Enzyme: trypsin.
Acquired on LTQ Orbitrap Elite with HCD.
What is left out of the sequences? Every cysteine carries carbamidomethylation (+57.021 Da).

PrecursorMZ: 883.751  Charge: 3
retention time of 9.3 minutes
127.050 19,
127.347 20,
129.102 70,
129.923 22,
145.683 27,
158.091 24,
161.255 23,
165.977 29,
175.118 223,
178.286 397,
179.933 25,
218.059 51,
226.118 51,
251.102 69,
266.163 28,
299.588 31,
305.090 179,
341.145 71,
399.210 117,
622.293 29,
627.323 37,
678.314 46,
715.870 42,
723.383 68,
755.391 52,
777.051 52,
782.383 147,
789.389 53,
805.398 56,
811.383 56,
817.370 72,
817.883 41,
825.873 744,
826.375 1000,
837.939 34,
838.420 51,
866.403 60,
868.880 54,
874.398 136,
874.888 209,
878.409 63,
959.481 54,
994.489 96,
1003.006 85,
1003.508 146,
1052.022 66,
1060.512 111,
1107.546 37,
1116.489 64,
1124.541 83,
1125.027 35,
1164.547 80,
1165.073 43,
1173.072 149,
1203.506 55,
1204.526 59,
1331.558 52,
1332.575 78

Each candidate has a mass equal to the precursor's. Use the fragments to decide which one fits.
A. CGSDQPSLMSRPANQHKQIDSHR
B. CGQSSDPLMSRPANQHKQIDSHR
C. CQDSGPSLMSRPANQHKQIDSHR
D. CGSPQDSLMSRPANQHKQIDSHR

D: CGSPQDSLMSRPANQHKQIDSHR.

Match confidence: 99%
Fragment matches: 175.12 (y1), 874.89 (b16-18^2), 305.09 (b3), 1173.07 (y20^2), 782.38 (y20^3), 1003.51 (y8-17), 399.21 (y3), 1060.51 (y18^2), 994.49 (y17-17^2), 1003.01 (y17^2), 1124.54 (y19^2), 1164.55 (y20-17^2), 341.15 (PQD internal), 1052.02 (y18-17^2), 959.48 (y16^2), 755.39 (y6), 218.06 (b2), 715.87 (y12^2), 627.32 (y5), 158.09 (y1-17)